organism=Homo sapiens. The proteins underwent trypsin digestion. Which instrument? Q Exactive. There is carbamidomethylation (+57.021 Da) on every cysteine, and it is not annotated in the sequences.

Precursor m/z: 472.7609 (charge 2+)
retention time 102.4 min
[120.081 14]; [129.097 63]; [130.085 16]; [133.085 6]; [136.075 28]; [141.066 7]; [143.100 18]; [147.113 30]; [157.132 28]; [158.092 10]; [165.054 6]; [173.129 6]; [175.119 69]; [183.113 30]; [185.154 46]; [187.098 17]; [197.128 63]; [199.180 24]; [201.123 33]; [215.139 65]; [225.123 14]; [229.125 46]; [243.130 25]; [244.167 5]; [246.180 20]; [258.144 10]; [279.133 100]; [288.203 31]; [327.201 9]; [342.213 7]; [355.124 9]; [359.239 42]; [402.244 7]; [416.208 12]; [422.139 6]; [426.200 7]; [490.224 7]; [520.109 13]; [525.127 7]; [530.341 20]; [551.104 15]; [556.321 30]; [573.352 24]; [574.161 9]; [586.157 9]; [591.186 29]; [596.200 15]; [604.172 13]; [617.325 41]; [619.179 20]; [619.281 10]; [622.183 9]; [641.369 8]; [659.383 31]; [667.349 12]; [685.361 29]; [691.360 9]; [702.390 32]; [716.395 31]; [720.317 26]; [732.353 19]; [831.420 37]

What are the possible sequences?
IEEERLR, probability 95%

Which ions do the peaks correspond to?
175.119 y1, 288.203 y2, 573.352 y4, 702.390 y5, 831.420 y6, 243.130 b2, 158.092 y1-NH3, 556.321 y4-NH3, 685.361 y5-NH3, 225.123 b2-H2O, 215.139 a2